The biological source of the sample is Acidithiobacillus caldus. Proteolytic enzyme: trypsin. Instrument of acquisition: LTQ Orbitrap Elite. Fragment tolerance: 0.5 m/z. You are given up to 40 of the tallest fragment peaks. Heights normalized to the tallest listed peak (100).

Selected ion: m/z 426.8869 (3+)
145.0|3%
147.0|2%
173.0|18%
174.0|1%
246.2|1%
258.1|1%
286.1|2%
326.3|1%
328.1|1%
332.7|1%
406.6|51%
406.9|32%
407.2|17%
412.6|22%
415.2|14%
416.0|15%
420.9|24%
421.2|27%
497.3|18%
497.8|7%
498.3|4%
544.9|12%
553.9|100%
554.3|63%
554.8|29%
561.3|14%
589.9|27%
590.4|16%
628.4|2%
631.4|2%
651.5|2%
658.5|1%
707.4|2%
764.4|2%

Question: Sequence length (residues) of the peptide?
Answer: It has 11 residues.

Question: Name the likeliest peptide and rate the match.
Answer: [+43.0058]-ELDRASGTMKK
Confidence: 0.85

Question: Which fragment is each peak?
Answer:
145.0,a1
173.0,b1
406.6,y3
421.2,precursor-H2O+++
497.3,y9++
544.9,y10-H2O++
553.9,y10++
628.4,b5
651.5,y6

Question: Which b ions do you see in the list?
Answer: b1 and b5.

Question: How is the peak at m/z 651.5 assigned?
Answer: The peak at m/z 651.5 is assigned to y6, which represents the last 6 residues (SGTMKK), charge 1+.